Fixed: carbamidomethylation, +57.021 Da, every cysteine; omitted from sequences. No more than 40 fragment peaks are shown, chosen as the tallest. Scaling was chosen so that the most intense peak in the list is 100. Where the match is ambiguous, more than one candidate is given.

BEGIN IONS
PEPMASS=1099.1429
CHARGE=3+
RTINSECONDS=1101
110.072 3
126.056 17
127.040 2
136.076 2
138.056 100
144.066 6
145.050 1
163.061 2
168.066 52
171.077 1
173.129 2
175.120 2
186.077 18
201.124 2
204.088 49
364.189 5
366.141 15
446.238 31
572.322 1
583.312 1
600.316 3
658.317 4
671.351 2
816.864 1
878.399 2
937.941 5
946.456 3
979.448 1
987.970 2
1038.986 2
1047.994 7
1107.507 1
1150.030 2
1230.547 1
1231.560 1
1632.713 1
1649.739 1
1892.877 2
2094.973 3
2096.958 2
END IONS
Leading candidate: TVYVHANQTGYPDPSSR plus an N-glycan near 1404 Da; its composition is open - 90%
Neutral mass: 3294.407 Da
Identified fragments: 138.056: oxonium HexNAc fragment; 168.066: oxonium HexNAc-2H2O; 204.088: oxonium HexNAc; 446.238: y4; 186.077: oxonium HexNAc-H2O; 366.141: oxonium HexHexNAc; 1047.994: Y1(2+); 144.066: oxonium HexNAc fragment; 364.189: b3; 658.317: y6; 110.072: immonium H; 2094.973: Y1; 946.456: Y0(2+); 600.316: b5; 201.124: b2; 175.120: y1; 173.129: a2; 136.076: immonium Y; 878.399: y8; 671.351: b6; 572.322: a5; 1230.547: Y3(2+); 979.448: y9; 1107.507: y10

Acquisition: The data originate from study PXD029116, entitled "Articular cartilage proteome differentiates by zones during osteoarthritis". The sample originates from Homo sapiens. Sample details: material: articular cartilage; extract: deep zone. Proteins were cut into peptides with trypsin. Data acquired on Q Exactive.